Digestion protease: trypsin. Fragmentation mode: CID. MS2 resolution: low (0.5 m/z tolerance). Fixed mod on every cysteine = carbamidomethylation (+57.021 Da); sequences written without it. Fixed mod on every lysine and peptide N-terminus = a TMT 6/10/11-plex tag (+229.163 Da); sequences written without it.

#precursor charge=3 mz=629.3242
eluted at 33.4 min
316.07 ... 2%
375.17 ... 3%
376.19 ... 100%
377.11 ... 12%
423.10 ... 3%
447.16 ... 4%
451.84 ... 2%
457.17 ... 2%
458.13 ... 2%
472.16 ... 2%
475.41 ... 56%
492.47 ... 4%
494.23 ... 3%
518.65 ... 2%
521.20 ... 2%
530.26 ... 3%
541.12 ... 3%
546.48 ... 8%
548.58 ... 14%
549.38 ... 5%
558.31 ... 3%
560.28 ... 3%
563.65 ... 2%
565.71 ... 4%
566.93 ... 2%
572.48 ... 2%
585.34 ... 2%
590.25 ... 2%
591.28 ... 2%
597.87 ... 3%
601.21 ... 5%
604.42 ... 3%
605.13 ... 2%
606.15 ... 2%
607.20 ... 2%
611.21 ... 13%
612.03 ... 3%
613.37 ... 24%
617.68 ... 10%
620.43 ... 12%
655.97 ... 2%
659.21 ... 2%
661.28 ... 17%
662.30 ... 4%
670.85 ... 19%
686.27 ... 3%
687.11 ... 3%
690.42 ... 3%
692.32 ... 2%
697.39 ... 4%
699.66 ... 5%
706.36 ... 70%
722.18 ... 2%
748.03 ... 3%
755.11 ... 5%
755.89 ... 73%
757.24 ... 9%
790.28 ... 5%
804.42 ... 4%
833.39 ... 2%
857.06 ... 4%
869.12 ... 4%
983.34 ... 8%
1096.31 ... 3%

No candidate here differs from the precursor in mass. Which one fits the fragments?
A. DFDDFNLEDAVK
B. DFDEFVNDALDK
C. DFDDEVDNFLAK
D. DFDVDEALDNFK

(A)
Matched b and y ions per candidate: 13 for A, 7 for B, 8 for C and 7 for D.

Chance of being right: 99%
Marked peaks: y1 at 376.19, b11(2+) at 755.89, b10(2+) at 706.36, y2 at 475.41, b8(2+) at 613.37, b9(2+) at 670.85, y4 at 661.28, b7(2+) at 548.58, y1 iso1 at 377.11, b6 at 983.34, y5 at 790.28, y4 iso1 at 662.30, b7 at 1096.31, b4 at 722.18